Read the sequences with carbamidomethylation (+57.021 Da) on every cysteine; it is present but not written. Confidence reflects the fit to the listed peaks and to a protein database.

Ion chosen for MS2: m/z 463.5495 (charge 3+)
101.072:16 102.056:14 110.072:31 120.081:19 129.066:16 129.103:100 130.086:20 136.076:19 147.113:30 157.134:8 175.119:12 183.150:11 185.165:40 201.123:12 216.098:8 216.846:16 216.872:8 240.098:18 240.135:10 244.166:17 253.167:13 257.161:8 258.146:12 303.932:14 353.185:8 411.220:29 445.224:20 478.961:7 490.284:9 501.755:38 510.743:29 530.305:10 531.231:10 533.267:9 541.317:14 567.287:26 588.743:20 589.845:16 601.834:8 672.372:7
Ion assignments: 101.072 immonium Q | 102.056 immonium E | 110.072 immonium H | 129.103 y1-H2O | 130.086 y1-NH3 | 147.113 y1 | 185.165 a2 | 258.146 y2-H2O | 531.231 y8++ | 588.743 y9++
Assignment: LVDSCCQHLEK
Confidence: 0.90
Modified residues: only the fixed ones | Molecular formula: C56H93N17O20S2 | Calculated monoisotopic mass: 1387.6224 Da | Error: +3.1 ppm | Share of listed intensity explained: 40% | Bond coverage: 3 of 10 | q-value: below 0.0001 | Source protein: Rho GTPase-activating protein 6 (Arhgap6, O54834) | Protein's organism: Mus musculus | Order taken from the database: L1-V2, S4-E10

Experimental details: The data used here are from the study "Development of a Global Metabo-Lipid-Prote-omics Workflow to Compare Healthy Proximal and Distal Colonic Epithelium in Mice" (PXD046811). The biological material was derived from Mus musculus. The digestion used trypsin. Peptides were fragmented with HCD and the spectra were recorded on Q Exactive HF-X.